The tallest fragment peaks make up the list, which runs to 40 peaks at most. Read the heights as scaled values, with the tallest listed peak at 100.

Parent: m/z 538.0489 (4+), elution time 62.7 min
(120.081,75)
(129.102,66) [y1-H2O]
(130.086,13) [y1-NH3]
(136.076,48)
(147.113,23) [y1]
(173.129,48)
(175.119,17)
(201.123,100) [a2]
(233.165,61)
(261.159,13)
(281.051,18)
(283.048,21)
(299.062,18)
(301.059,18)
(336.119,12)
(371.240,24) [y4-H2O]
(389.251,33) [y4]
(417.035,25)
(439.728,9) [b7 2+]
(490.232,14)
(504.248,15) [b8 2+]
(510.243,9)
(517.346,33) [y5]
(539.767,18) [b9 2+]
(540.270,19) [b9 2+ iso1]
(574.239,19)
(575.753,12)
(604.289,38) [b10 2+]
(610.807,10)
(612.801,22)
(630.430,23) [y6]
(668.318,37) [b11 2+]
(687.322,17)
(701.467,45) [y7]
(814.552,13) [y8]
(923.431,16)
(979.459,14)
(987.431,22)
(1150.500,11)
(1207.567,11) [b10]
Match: DLQHRLDEAEQLALKGGKK, probability 0.50; alternatively DLQHRLDEAEQIALKGGKK, probability 0.50
I/L variants: identical fragment masses.

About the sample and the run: Taxonomy: Homo sapiens. Peptides were generated by digestion with trypsin. Fragmentation used: HCD.